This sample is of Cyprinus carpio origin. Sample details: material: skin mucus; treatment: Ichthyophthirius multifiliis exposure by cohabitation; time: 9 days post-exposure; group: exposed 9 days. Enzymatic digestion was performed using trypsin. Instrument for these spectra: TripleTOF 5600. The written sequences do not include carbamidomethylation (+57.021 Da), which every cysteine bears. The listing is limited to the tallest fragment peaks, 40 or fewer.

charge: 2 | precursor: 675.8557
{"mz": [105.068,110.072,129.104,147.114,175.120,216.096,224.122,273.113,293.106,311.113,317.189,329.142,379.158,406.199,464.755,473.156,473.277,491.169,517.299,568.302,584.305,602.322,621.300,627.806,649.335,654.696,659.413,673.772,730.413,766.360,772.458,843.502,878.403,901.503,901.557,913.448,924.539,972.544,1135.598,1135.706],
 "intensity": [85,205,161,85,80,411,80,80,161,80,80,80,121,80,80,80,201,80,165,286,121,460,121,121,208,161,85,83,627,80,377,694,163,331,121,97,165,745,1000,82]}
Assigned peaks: 1135.60 is y9; 972.54 is y8; 843.50 is y7; 730.41 is y6; 602.32 is y5; 216.10 is b2; 568.30 is y9^2; 473.28 is y4; 878.40 is b7; 379.16 is b3; 584.31 is y5-18; 621.30 is b5; 175.12 is y1; 491.17 is b4-17
Best candidate: SQYELKEGQIR
Conf.: 99%
Calculated mass: 1349.6939 Da | Precursor error: +2.2 ppm | Explained intensity: 60% | Cleavages seen: 7 of 10 | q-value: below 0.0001 | Residues the ladder does not order: S1-Q2, G8-I10